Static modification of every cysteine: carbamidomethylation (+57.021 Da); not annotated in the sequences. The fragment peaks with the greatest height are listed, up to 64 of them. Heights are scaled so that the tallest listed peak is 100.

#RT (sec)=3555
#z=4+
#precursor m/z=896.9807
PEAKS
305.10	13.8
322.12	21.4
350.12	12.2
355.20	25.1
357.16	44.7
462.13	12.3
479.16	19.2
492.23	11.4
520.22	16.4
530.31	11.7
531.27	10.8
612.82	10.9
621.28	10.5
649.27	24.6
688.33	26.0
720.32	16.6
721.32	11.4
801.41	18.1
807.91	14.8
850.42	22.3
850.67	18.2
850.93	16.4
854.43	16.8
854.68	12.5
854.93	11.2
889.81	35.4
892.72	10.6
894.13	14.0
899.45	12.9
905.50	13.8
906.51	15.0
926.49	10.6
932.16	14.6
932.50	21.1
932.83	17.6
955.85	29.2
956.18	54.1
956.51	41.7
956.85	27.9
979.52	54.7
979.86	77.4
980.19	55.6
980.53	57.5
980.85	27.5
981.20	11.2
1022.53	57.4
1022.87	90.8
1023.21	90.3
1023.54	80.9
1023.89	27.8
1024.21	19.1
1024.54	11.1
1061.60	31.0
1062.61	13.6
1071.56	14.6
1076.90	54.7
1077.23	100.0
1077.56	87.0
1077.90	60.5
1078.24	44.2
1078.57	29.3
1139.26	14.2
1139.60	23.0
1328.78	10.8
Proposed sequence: GIWYEAAQNAGIGVKEVAIFTAAYGVFEVARGVK (prob. 90%)
Molecular formula: C167H254N42O46 | Precursor error: +3.1 ppm | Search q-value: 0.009 | Measured neutral mass: 3583.894 Da
Fragment ions: y(31)³⁺ (1077.23); y(30)³⁺ (1022.87); y(29)³⁺ (979.86); y(20)²⁺ (1077.90); y(28)³⁺ (956.18); b(3) (357.16); y(26)³⁺ (889.81); y(10) (1061.60); b(5) (649.27); y(27)³⁺ (932.50); b(6) (720.32); b(4) (520.22); y(15)²⁺ (807.91); y(32)³⁺ (1139.26); b(17)²⁺ (894.13); y(8) (905.50); y(10) 13C (1062.61); y(5) (530.31); a(4) (492.23); y(11)²⁺ (612.82); prec-H2O⁴⁺ (892.72); a(5) (621.28)

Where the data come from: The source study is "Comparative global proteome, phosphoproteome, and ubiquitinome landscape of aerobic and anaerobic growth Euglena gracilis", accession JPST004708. Taxon: Euglena gracilis. Protease for the digest: trypsin. The fragment scans are low resolution (about ±0.5 m/z).